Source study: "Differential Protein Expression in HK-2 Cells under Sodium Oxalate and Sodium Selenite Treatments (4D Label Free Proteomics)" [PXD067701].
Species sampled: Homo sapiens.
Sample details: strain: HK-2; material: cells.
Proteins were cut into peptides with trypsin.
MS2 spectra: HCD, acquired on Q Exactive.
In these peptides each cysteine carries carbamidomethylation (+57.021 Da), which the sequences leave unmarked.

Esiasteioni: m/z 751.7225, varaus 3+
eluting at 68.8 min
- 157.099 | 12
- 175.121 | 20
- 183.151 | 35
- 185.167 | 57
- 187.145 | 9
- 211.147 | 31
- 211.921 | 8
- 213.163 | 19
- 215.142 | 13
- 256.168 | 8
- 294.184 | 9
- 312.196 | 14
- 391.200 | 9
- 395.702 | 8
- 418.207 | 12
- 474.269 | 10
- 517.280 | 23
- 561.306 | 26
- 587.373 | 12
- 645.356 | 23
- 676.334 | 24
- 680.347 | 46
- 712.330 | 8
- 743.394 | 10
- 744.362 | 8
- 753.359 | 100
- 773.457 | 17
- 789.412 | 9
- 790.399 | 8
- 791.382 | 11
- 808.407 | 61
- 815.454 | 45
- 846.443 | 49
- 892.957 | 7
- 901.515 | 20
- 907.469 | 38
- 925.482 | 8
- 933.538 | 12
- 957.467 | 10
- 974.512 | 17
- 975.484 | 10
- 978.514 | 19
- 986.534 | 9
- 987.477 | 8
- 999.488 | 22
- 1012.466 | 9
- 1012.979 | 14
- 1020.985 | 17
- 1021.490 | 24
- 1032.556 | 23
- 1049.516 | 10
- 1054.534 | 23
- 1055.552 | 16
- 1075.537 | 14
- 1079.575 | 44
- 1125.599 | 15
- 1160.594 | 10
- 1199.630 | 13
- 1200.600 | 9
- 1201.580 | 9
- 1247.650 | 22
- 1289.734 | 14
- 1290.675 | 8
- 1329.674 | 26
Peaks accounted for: [(175.121, "y1 +R"), (418.207, "y3 +NE"), (517.280, "y4 +V"), (680.347, "y5 +Y"), (808.407, "y6 +Q"), (907.469, "y7 +V"), (1054.534, "y8 +F"), (1125.599, "y9 +A"), (1329.674, "y11 +GF"), (999.488, "y17 2+"), (157.099, "b1 +[+43.0058]-I"), (256.168, "b2 +V"), (1199.630, "b11"), (975.484, "b17 2+"), (790.399, "y6-H2O"), (791.382, "y6-NH3"), (395.702, "y6-H2O 2+"), (789.412, "y13-NH3 2+"), (391.200, "internal VQY")]
Call: [+43.0058]-IVGCSVHKGFAFVQYVNER
Est. probability: 55%
Other contenders: IVGCSVHK[+43.0058]GFAFVQYVNER (30%)
Protein's organism: Homo sapiens